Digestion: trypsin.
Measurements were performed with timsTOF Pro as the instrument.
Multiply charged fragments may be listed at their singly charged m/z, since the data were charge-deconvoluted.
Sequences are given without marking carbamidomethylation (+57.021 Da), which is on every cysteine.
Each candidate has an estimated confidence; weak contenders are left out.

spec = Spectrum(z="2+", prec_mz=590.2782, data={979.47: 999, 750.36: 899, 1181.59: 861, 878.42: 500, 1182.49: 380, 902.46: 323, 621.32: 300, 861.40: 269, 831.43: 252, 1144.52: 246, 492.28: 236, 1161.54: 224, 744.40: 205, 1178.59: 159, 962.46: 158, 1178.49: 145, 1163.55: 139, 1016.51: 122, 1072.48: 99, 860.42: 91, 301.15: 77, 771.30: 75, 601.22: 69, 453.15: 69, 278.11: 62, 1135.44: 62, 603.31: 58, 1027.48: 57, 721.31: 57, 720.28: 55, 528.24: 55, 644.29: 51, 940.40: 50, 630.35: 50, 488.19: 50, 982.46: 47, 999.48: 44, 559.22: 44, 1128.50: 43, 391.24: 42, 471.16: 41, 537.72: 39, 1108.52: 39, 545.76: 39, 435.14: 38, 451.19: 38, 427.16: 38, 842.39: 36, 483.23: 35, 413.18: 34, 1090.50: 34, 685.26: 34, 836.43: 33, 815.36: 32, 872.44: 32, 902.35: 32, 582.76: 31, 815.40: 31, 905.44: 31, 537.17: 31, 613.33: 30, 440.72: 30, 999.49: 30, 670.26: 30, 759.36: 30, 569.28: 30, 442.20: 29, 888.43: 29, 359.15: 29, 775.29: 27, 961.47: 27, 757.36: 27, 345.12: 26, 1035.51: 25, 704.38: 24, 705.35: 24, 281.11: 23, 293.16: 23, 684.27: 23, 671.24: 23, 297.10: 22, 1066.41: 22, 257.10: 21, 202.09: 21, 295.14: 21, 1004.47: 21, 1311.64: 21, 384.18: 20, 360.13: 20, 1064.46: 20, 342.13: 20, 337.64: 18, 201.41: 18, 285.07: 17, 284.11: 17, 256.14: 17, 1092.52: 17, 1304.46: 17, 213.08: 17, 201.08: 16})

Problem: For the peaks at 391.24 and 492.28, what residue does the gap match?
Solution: The interval measures 101.04 and matches threonine (T), residue mass 101.05.

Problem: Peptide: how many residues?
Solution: A total of 10 residues.

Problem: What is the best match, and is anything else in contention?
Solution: AETQEETMIK
Chance of being right: 99%
Not ruled out: none in contention

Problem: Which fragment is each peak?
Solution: y8 979.47 | y6 750.36 | y7 878.42 | y5 621.32 | y7-NH3 861.40 | y4 492.28 | y8-NH3 962.46 | y7-H2O 860.42 | b7-H2O 771.30 | y5-H2O 603.31 | int ETQE 488.19 | y3 391.24 | y9 1108.52 | y9-H2O(2+) 545.76 | y9-H2O 1090.50 | b8-H2O 902.35 | b6-H2O 670.26 | y8-H2O 961.47 | b6-NH3 671.24